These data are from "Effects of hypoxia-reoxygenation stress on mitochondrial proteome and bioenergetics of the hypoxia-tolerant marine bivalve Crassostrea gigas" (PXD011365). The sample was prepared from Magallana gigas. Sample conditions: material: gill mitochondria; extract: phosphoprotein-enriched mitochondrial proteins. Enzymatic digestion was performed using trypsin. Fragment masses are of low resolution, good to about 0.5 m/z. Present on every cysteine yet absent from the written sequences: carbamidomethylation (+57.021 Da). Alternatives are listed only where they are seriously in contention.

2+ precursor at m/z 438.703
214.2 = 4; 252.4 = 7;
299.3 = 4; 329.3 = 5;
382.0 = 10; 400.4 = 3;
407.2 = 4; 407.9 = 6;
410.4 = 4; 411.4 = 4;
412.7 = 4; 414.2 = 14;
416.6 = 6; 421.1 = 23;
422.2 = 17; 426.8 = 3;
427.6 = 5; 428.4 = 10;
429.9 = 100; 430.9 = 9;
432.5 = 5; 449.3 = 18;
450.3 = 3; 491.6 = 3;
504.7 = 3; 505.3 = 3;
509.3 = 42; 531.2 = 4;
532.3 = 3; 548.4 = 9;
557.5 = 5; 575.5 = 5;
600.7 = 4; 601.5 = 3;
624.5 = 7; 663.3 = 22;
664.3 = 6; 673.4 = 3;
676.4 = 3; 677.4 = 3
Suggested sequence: GGVDVNCR [near certain, 99%]
Elemental formula: C33H57N13O13S
Bond coverage: 4 of 7
Observed mass: 875.391 Da
Fragment ions: 449.3 (y3); 548.4 (y4); 663.3 (y5); 382.0 (y6(2+)); 214.2 (b3); 329.3 (b4); 428.4 (b5); 429.9 (p-H2O(2+)); 450.3 (y3+i); 664.3 (y5+i)